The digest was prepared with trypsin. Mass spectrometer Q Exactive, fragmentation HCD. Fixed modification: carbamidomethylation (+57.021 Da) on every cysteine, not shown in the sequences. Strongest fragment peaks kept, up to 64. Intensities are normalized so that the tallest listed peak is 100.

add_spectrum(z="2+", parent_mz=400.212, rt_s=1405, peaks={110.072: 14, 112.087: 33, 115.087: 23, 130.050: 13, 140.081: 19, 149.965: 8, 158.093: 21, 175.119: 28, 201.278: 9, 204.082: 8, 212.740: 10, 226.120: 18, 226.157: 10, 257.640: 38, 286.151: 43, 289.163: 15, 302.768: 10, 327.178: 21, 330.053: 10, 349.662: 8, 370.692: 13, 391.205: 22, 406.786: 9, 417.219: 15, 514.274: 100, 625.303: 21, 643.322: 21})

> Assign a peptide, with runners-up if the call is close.
#1 (ac)-SRPQGGR, probability 99%

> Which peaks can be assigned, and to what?
mz,ion
112.087,imm. R-NH3
130.050,b1+
158.093,y1-NH3+
175.119,y1+
226.120,internal PQ
257.640,y5++
286.151,b2+
289.163,y3+
327.178,y6-NH3++
391.205,parent-H2O++
417.219,y4+
514.274,y5+
625.303,b6+

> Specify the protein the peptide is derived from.
Putative uncharacterized protein encoded by LINC01554 (LINC01554, Q52M75), residues 69 to 75.